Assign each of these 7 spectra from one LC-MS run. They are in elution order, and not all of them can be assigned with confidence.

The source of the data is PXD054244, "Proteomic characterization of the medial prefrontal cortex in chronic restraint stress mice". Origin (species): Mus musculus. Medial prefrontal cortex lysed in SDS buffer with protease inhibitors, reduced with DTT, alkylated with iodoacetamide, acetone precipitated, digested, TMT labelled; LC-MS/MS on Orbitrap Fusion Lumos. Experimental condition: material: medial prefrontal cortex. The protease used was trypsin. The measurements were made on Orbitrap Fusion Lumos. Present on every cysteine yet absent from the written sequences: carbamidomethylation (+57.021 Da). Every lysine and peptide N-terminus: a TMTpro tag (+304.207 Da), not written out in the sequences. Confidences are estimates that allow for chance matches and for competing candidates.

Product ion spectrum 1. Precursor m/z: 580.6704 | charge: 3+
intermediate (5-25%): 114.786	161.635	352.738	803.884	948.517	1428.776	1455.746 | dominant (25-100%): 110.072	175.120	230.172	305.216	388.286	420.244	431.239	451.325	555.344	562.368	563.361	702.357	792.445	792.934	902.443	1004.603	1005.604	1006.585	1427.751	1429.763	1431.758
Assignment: TKAEAAEAANR
Chance of being right: 0.90
Could also be: none
Modifications: only the fixed ones | Mass error: +4.1 ppm | Explained intensity: 17% | Species: Mus musculus
Marked peaks: {"175.120": "y1+", "305.216": "whole tag", "431.239": "y4+", "555.344": "b5++", "702.357": "y7+", "902.443": "y9+"}

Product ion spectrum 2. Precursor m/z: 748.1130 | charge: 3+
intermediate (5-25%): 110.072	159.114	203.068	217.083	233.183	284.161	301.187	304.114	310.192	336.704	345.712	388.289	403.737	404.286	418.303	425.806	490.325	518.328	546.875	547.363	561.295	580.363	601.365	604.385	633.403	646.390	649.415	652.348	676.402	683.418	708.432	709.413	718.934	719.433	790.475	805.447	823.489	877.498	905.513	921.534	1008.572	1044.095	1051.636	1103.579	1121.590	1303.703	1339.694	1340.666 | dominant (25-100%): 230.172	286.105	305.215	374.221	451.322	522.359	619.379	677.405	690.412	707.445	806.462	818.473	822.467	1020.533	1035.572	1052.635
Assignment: none found

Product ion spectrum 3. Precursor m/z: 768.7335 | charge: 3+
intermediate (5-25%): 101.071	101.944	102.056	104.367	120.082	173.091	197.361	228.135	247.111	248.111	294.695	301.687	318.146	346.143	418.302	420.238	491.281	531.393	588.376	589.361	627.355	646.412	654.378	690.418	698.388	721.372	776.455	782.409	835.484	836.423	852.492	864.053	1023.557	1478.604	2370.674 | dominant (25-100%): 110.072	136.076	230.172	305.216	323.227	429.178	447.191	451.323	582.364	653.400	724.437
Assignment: DAYQESENGAFLSHK
Chance of being right: 0.65
Could also be: none
Marked peaks: {"101.071": "imm Q", "102.056": "imm E", "110.072": "imm H", "120.082": "imm F", "136.076": "imm Y", "294.695": "y2++", "305.216": "whole tag", "420.238": "b1+", "451.323": "y1+", "491.281": "b2+", "588.376": "y2+", "782.409": "b4+"}

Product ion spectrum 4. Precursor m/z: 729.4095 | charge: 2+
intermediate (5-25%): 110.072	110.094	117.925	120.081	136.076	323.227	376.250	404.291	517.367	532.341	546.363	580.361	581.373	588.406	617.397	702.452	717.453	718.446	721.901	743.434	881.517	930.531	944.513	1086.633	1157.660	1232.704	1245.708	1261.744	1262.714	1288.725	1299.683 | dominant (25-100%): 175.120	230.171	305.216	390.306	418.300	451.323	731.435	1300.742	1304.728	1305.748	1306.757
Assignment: none found

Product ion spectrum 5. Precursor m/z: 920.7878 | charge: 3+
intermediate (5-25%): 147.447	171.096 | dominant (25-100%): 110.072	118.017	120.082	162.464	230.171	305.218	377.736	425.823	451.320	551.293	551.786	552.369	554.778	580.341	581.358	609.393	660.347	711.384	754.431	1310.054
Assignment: none found

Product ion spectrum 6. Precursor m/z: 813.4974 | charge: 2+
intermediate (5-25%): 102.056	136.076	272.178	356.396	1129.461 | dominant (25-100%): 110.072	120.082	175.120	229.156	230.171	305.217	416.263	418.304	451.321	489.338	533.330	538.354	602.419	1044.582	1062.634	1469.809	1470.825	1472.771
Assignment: not identified

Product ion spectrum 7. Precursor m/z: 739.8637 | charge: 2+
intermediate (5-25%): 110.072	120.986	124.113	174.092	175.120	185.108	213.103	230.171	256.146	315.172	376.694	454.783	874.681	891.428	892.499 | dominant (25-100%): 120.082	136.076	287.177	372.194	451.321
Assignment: unidentified